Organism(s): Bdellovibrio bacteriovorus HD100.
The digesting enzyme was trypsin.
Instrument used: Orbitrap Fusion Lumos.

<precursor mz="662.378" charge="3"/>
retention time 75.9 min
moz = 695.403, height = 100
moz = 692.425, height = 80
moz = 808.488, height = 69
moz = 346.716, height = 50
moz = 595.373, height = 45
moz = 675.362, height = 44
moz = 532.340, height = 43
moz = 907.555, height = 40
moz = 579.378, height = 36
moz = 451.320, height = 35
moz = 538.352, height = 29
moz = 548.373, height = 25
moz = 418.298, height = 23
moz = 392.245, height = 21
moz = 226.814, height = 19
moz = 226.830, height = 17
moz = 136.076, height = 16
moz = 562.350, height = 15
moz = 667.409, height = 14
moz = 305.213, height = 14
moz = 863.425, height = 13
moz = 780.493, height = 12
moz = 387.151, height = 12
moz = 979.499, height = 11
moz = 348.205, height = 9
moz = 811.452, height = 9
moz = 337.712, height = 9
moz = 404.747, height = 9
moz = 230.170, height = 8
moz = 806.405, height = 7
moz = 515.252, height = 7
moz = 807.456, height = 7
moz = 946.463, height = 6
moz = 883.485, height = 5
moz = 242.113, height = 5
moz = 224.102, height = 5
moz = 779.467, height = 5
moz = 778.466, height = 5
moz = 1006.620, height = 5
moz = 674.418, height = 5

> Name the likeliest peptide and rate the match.
[TMTpro]-LNYLVVGDDPGSK[TMTpro] (99%)

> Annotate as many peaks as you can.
{"y1": 451.320, "y2": 538.352, "y3": 595.373, "y4": 692.425, "y4++": 346.716, "y5": 807.456, "y7": 979.499, "b1": 418.298, "b2": 532.340, "b3": 695.403, "b4": 808.488, "b5": 907.555, "b6": 1006.620, "y4-H2O": 674.418, "y4-H2O++": 337.712, "a3": 667.409, "a4": 780.493, "int. PGS-H2O": 224.102, "int. PGS": 242.113, "int. VGDD": 387.151, "imm. Y": 136.076, "cleaved tag": 305.213}

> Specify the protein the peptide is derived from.
DNA ligase (ligA, Q6MRL9), residues 651 to 663.

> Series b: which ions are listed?
b1, b2, b3, b4, b5 and b6.

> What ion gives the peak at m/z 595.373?
m/z 595.373 is y3: the last 3 residues (GSK), charge 1+.

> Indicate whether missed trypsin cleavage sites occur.
No, none.